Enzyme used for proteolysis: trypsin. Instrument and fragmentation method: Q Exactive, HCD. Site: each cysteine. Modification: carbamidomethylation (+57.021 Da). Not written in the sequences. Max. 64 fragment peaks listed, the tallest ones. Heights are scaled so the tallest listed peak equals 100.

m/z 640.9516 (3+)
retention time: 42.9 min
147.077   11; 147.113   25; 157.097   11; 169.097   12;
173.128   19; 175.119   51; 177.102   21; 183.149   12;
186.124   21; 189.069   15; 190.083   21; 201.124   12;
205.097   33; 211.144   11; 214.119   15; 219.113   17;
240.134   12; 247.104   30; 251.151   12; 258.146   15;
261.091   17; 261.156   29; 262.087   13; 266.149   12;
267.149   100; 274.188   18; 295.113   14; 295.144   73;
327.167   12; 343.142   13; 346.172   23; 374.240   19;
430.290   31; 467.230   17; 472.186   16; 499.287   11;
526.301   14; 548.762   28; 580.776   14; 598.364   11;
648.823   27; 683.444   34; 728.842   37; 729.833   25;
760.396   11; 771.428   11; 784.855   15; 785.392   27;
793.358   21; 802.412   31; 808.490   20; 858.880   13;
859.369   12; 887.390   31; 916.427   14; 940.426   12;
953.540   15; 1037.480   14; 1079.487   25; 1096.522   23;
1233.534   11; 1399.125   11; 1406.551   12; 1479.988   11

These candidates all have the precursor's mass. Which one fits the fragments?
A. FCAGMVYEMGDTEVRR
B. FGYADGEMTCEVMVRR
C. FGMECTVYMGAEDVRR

C
Counting the matched b and y ions gives 3 for A, 5 for B and 12 for C.

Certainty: almost certain
Ions assigned: y1 175.119, a2 177.102, b2 205.097, y3 430.290, y8²⁺ 467.230, y9²⁺ 548.762, y11²⁺ 648.823, y12²⁺ 728.842, y7-NH3 785.392, y13²⁺ 793.358, y7 802.412, y14²⁺ 858.880, y15²⁺ 887.390, y8-NH3 916.427, y9-NH3 1079.487, y9 1096.522